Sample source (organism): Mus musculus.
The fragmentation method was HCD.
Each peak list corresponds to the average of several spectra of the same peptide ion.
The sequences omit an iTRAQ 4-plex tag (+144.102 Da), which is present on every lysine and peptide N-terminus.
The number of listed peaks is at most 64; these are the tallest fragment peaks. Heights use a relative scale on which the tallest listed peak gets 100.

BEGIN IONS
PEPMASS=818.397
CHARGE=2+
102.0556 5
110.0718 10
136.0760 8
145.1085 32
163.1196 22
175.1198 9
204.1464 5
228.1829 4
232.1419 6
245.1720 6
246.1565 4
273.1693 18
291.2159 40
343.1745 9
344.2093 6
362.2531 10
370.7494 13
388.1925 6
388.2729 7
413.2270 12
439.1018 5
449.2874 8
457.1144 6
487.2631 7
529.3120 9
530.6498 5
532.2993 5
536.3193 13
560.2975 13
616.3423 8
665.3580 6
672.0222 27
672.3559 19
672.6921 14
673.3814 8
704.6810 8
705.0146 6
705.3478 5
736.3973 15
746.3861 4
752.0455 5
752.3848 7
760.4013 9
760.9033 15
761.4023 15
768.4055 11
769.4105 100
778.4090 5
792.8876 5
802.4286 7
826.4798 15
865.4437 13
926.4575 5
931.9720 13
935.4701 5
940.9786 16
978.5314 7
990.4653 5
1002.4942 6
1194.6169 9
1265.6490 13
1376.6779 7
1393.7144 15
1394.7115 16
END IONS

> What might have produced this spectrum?
1. QAS[Phospho]FLEAESSAK - very strong, 99%

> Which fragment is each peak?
{"immonium E": 102.0556, "cleaved tag": 145.1085, "a1": 245.1720, "b1": 273.1693, "y1": 291.2159, "b2": 344.2093, "y2": 362.2531, "b3-H3PO4": 413.2270, "y3": 449.2874, "y4": 536.3193, "b4-H3PO4": 560.2975, "y5": 665.3580, "b5-H3PO4": 673.3814, "y6": 736.3973, "precursor-H3PO4(2+)": 769.4105, "b6-H3PO4": 802.4286, "y7": 865.4437, "y8": 978.5314, "b8-H3PO4": 1002.4942, "y10-H3PO4": 1194.6169, "y11-H3PO4": 1265.6490}

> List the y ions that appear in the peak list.
y1, y2, y3, y4, y5, y6, y7 and y8.

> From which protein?
Ras and Rab interactor 2 (Rin2, Q9D684), residues 364 to 375.

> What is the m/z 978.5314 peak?
m/z 978.5314 is identified as y8, representing the last 8 residues (LEAESSAK), charge 1+.